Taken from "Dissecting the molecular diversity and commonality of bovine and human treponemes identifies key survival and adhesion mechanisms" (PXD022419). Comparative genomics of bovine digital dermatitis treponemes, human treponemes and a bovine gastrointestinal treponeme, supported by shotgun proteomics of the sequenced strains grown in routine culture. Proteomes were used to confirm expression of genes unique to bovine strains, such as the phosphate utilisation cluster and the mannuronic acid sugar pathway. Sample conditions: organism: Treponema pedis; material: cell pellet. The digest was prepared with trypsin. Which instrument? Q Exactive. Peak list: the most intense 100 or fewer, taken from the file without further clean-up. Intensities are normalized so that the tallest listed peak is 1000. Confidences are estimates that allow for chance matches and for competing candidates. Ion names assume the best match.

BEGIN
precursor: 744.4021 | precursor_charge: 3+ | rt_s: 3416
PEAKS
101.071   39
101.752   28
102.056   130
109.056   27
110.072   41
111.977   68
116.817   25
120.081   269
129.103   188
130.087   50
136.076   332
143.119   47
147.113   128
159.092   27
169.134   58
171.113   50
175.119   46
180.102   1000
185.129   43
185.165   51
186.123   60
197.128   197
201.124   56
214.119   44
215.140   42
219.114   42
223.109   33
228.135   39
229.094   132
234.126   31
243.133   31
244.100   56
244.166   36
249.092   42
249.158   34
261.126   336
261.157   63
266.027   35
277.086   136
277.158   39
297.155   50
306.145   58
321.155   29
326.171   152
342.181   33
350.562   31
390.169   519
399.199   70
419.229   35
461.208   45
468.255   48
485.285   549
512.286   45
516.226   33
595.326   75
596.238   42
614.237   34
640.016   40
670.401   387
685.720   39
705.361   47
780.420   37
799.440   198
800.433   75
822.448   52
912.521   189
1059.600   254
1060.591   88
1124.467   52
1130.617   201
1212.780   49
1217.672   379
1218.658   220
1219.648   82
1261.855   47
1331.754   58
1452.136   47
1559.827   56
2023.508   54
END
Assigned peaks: 175.119 (y1 +R), 485.285 (y4 +PVN), 670.401 (y6 +GK), 799.440 (y7 +E), 912.521 (y8 +I), 1059.600 (y9 +F), 1130.617 (y10 +A), 1217.672 (y11 +S), 261.126 (b2 +LM[Oxidation]), 390.169 (b3 +E), 468.255 (y4-NH3), 197.128 (b2-CH4SO), 326.171 (b3-CH4SO), 306.145 (int(SAF)), 399.199 (int(AVNN)), 419.229 (int(LSAF)), 461.208 (int(M[Oxidation]EIA)), 102.056 (imm(E)), 120.081 (imm(F))
Putative peptide: LM[Oxidation]EIAVNNLSAFIEGKPVNR
Confidence: very high
Not ruled out: nothing close
Elemental formula: C98H163N27O30S
Theoretical neutral mass: 2230.1780 Da
Explained intensity: 47%
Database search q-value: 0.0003
Neutral mass: 2230.184 Da
Order not fixed by the main ion series: L1-M2, I4-L9, G15-K16, P17-N19